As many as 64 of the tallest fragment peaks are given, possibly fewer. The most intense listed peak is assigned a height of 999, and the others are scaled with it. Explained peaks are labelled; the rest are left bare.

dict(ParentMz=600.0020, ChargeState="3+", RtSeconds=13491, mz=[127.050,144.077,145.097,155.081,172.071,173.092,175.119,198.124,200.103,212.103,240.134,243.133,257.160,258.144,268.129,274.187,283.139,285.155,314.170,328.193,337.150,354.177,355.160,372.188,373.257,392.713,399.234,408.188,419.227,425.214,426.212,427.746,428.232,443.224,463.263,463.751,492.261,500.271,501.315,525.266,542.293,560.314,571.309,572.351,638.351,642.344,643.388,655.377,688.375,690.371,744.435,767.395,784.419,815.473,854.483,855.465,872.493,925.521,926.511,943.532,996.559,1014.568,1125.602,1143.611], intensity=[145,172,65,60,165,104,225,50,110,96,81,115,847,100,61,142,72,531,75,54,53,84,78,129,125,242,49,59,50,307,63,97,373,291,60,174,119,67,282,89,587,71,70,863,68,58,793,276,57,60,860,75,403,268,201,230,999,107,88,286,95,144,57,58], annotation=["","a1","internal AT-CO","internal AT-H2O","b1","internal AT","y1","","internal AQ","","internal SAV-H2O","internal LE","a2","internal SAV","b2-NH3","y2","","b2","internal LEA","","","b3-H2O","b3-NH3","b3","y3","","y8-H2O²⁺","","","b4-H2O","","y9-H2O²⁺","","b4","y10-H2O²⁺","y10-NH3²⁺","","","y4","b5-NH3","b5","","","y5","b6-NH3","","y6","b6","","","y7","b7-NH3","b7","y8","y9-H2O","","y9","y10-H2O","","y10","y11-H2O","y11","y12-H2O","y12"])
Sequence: [+57.0215]-NLSAVLEAAGATAAQVVR
Assignment confidence: 0.40
Lower-ranked matches: n/a

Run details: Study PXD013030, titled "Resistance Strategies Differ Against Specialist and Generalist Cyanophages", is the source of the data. Enzyme: trypsin. Recorded with HCD fragmentation (instrument: Q Exactive).